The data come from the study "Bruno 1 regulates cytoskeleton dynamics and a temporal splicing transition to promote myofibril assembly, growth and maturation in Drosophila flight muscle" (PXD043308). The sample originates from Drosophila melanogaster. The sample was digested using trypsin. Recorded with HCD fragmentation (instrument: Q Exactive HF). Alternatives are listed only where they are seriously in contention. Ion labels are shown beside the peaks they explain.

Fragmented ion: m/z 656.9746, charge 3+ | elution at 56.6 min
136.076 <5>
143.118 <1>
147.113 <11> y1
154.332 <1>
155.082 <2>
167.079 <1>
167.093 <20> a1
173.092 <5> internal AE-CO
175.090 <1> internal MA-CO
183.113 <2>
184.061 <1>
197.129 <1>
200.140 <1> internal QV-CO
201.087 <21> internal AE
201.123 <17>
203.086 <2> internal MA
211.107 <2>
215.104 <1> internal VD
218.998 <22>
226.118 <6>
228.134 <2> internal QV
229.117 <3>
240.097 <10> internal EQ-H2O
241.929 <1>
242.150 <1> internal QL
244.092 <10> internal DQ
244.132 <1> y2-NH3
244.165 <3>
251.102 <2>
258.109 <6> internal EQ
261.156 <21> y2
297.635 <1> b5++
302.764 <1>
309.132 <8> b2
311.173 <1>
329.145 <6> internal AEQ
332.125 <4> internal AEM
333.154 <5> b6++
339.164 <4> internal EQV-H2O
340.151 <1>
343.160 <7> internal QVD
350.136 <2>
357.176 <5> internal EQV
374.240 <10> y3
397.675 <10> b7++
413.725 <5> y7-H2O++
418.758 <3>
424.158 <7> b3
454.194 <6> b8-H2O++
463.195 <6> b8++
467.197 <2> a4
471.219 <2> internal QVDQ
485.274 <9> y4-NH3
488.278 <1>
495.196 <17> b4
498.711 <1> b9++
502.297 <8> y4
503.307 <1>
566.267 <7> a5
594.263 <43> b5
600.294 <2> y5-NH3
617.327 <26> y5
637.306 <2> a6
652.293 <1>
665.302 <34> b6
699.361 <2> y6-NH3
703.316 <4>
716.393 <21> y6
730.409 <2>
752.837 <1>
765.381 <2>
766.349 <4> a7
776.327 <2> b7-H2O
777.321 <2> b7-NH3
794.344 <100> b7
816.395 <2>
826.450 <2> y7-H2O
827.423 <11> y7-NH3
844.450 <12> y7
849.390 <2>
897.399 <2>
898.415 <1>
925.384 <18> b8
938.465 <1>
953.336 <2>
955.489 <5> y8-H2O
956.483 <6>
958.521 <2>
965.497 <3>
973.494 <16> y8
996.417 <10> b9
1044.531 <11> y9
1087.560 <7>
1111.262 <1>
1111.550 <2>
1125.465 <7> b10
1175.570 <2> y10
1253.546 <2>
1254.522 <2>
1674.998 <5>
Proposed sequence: H[Carbamidomethyl]NDAVAEMAEQVDQLNK - weak, 60%; or [Carbamidomethyl]-HNDAVAEMAEQVDQLNK - very weak, 15%
These differ only in where the modification sits.
Observed mass: 1967.902 Da